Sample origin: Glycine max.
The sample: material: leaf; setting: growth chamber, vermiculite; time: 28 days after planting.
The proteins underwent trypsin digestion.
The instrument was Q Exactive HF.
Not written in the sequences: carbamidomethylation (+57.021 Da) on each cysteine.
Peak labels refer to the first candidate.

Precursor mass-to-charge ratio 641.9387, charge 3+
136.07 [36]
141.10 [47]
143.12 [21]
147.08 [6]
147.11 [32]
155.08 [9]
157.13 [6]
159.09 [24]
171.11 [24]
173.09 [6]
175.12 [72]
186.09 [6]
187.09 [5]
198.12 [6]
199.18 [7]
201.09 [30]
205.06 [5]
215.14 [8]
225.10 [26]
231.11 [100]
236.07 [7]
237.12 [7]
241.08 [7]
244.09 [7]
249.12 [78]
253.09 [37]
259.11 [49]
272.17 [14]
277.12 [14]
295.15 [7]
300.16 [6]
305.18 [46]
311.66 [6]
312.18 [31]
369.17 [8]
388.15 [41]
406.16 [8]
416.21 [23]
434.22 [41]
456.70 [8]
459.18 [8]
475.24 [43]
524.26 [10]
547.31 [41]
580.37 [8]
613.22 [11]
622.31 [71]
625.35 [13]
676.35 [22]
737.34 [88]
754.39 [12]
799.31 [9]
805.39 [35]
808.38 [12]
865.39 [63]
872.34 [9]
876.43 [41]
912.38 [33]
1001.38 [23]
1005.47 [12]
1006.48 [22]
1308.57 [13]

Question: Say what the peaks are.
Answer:
175.12,y1
312.18,y2
475.24,y3
622.31,y4
311.66,y4²⁺
737.34,y5
369.17,y5²⁺
808.38,y6
865.39,y7
912.38,b8
456.70,b8²⁺
295.15,y2-NH3
1308.57,y12-CH4SO
272.17,a2
244.09,internal GAD
136.07,imm Y
159.09,imm W

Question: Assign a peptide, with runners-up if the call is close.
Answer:
- IWDHSTGDM[Oxidation]GADFYHR, 99%
Likely also present: EFEAEEIEGTK/2 at m/z 641.29, with y1 147.11, b2 277.12, y3 305.18, b3 406.16, y4 434.22, y5 547.31, y6 676.35, y7 805.39, y8 876.43, y9 1005.47